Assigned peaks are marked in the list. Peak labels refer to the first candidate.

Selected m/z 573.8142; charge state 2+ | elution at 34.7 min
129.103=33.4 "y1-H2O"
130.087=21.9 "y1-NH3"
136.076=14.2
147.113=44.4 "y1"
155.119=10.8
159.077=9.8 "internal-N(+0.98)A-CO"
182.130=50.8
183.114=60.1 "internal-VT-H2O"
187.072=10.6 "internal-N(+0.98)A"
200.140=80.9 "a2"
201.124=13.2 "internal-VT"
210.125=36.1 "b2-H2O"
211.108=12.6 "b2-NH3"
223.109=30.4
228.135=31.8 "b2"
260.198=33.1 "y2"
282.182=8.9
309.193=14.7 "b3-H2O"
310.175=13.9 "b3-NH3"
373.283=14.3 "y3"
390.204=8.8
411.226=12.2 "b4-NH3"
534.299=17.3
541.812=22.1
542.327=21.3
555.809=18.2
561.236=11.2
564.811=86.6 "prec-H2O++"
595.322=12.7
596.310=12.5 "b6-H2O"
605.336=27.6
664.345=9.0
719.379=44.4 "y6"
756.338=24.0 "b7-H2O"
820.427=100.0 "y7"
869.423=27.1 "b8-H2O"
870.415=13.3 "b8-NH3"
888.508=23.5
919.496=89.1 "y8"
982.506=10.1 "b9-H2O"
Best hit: QVVTN(+0.98)AC(+57.02)LIK
Match probability: 99%
Modifications: deamidation on N5 and carbamidomethylation on C7 | Monoisotopic mass: 1145.6114 Da | Matched intensity: 75% | From protein: Protein arginine N-methyltransferase 8 (PRMT8, Q9NR22) | Location: 267-276 | Protein's organism: Homo sapiens | Order not shown by the fragments: Q1-V2, N5-C7

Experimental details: The sample derives from Homo sapiens. The digesting enzyme was trypsin. Tandem mass spectra were obtained by HCD.